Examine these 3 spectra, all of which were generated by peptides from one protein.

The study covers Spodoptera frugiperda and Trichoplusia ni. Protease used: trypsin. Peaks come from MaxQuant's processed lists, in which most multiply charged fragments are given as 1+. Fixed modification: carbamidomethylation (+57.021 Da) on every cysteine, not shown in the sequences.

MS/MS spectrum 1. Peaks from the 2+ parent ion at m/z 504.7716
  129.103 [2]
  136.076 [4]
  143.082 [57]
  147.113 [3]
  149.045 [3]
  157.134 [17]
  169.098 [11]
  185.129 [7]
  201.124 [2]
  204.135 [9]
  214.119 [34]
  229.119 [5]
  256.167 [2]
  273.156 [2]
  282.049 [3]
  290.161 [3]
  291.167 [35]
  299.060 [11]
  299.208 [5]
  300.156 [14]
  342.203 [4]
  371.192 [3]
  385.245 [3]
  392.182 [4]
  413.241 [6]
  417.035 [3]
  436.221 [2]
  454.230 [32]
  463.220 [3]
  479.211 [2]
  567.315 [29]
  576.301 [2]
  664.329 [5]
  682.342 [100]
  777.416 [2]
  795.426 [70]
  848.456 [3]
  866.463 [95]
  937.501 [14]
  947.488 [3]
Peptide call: AAALDLYSGK
Est. probability: 0.99
Close rivals: -
Matched peaks:
129.103 → y1-H2O
136.076 → Y immonium
143.082 → b2
147.113 → y1
157.134 → int(AL-CO)
185.129 → int(AL)
201.124 → int(LD-CO)
204.135 → y2
214.119 → b3
229.119 → int(LD)
256.167 → int(AAL)
273.156 → y3-H2O
291.167 → y3
300.156 → int(ALD)
342.203 → int(LDL)
371.192 → int(AALD)
392.182 → int(DLY)
413.241 → int(ALDL)
436.221 → y4-H2O
454.230 → y4
479.211 → int(DLYS)
567.315 → y5
664.329 → y6-H2O
682.342 → y6
777.416 → y7-H2O
795.426 → y7
848.456 → y8-H2O
866.463 → y8
937.501 → y9

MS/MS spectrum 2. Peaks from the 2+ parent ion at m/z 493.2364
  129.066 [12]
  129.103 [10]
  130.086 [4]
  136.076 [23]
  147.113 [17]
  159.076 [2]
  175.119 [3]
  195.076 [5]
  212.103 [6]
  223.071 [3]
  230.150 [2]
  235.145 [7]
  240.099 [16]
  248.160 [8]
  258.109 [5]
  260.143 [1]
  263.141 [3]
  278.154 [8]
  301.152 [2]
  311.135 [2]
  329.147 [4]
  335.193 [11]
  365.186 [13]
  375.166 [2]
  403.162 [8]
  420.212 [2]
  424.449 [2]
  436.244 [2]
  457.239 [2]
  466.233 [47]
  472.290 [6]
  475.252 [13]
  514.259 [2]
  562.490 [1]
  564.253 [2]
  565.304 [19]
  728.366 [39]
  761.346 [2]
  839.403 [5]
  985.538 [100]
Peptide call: EQYVTSMK
Est. probability: 0.99
Close rivals: -
Matched peaks:
129.103 → y1-H2O
130.086 → y1-NH3
136.076 → Y immonium
147.113 → y1
235.145 → int(YV-CO)
240.099 → b2-H2O
258.109 → b2
260.143 → y2-H2O
263.141 → int(YV)
278.154 → y2
365.186 → y3
403.162 → b3-H2O
466.233 → y4
565.304 → y5
728.366 → y6
839.403 → y7-NH3

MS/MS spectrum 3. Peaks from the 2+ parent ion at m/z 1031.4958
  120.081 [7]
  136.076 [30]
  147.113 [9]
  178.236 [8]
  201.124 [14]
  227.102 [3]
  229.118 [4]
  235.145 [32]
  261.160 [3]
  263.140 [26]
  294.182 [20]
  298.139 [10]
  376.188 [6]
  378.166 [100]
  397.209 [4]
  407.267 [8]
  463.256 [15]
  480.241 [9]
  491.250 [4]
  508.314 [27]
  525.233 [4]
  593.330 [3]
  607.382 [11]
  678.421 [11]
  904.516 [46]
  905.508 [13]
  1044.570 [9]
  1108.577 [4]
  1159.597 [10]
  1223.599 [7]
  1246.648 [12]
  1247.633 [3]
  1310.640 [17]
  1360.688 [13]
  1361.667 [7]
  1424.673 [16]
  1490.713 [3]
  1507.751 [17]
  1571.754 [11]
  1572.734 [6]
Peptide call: YVDIFNSDGM[Oxidation]PEAVTIFK
Est. probability: 0.99
Close rivals: -
Matched peaks:
120.081 → F immonium
136.076 → Y immonium
147.113 → y1
201.124 → int(VT)
227.102 → int(PE)
229.118 → int(DI)
235.145 → a2
261.160 → int(IF)
263.140 → b2
294.182 → y2
298.139 → int(PEA)
376.188 → int(DIF)
378.166 → b3
397.209 → int(PEAV)
407.267 → y3
463.256 → a4
491.250 → b4
508.314 → y4
607.382 → y5
678.421 → y6
904.516 → y8
1044.570 → y10-CH4SO
1108.577 → y10
1159.597 → y11-CH4SO
1223.599 → y11
1310.640 → y12
1424.673 → y13
1507.751 → y14-CH4SO
1571.754 → y14

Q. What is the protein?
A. Atlastin-like isoform X1 (LOC113501762, A0A7E5WDP5, Trichoplusia ni).

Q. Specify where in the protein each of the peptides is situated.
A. YVDIFNSDGMPEAVTIFK (315-332), AAALDLYSGK (379-388), EQYVTSMK (516-523).

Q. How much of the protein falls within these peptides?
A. 5% of the sequence (36 out of 770 residues).